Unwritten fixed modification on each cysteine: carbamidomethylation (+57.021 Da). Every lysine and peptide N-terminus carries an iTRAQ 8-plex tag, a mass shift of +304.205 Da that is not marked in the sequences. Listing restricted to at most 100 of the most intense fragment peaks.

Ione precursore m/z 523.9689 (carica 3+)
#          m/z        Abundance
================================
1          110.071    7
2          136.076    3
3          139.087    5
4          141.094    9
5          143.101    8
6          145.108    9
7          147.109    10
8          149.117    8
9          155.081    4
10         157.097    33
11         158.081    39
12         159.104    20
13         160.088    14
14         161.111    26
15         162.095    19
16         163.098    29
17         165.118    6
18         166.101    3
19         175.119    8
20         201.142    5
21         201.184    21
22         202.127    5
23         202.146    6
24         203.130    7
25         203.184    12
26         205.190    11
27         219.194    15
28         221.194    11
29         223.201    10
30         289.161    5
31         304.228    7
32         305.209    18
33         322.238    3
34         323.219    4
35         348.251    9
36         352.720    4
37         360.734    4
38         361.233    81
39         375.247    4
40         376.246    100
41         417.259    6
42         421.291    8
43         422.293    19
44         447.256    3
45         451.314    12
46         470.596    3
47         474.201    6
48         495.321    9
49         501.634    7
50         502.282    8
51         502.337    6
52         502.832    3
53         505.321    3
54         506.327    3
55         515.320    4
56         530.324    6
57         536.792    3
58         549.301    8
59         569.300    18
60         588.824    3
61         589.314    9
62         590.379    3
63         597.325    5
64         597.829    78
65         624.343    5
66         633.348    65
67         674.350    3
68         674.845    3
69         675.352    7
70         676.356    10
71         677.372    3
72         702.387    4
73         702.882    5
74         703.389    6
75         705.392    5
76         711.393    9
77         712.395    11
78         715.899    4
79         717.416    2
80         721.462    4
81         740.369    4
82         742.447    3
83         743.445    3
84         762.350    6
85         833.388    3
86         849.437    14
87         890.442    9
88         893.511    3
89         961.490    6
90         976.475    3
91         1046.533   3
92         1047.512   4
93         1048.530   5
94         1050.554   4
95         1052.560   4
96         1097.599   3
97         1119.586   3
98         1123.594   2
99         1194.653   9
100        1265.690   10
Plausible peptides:
* APGFGDNRK	0.98
Modified residues: only the fixed ones
Elemental formula: C55[13C]14H112N20[15N]2O19
Monoisotopic mass: 1568.8884 Da
Mass error: -2.3 ppm
Intensity explained: 33%
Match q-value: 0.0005
Species: Phaeodactylum tricornutum
Order taken from the database: G5-D6, N7-R8
Peak assignments:
a1: 348.25
y3-NH3^2: 352.72
y3^2: 361.23
b1: 376.25
y5^2: 447.26
y1: 451.31
int. PGFGD: 474.20
a3: 502.34
b3: 530.32
y7^2: 549.30
y8-H2O^2: 588.82
y8-NH3^2: 589.31
y8^2: 597.83
y3: 721.46
b6: 849.44
y5: 893.51
y7: 1097.60
b8: 1119.59
y8: 1194.65

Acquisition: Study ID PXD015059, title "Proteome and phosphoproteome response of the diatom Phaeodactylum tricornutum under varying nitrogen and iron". In terms of species, the sample is from Phaeodactylum tricornutum. The sample: material: cells. The digest was prepared with trypsin. Spectra from LTQ Orbitrap Velos.